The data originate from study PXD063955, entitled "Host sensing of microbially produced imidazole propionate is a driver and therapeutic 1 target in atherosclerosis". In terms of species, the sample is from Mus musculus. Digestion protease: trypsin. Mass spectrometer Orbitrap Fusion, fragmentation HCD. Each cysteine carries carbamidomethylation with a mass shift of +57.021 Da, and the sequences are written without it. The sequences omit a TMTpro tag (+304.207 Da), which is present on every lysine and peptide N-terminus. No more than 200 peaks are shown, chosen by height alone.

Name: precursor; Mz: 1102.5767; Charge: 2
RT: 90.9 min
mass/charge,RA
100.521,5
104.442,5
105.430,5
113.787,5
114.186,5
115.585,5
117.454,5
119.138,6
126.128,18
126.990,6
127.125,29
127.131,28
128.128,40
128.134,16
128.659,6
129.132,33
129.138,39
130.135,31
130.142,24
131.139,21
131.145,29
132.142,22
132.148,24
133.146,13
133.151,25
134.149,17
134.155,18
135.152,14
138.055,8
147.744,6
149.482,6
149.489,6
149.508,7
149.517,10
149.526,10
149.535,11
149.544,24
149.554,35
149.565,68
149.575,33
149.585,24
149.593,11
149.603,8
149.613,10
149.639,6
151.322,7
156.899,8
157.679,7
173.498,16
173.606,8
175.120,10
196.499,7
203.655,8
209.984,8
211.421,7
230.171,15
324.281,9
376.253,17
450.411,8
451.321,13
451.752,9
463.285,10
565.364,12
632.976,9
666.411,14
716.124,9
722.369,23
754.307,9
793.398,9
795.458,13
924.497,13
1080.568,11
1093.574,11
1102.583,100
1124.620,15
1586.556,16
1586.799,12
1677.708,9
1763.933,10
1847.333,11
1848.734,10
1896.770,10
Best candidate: ASSGDASSLSIEETNK
How sure: almost certain, 99%
Runners-up: none
Formula: C79[13C]14H156N20[15N]4O36
Error: -3.5 ppm
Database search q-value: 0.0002
Source protein: U4/U6.U5 tri-snRNP-associated protein 1 (Sart1, Q9Z315)
Protein's organism: Mus musculus
Observed mass: 2203.139 Da
Fragment assignments: 126.128 (reporter), 127.125 (reporter), 127.131 (reporter), 128.128 (reporter), 128.134 (reporter), 129.132 (reporter), 129.138 (reporter), 130.135 (reporter), 130.142 (reporter), 131.139 (reporter), 131.145 (reporter), 132.142 (reporter), 132.148 (reporter), 133.146 (reporter), 133.151 (reporter), 134.149 (reporter), 134.155 (reporter), 135.152 (reporter), 376.253 (b1), 451.321 (y1), 463.285 (b2), 565.364 (y2), 666.411 (y3), 722.369 (b5), 793.398 (b6), 795.458 (y4), 924.497 (y5), 1080.568 (b9), 1093.574 (p-H2O^2), 1102.583 (p^2), 1124.620 (y7)